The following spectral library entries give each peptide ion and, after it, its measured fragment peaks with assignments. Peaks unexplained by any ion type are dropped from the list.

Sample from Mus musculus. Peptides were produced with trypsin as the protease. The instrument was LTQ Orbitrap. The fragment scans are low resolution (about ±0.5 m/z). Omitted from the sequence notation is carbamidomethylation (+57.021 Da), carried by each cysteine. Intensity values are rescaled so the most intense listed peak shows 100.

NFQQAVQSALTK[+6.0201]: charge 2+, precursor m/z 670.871
518.25 6 b4
525.28 18 y5
653.41 67 y6
654.41 22 y6 iso1
661.62 100 precursor-18(2+)
752.15 12 y7
823.48 8 y8
951.23 14 y9
1079.41 11 y10
Assignment confidence: firm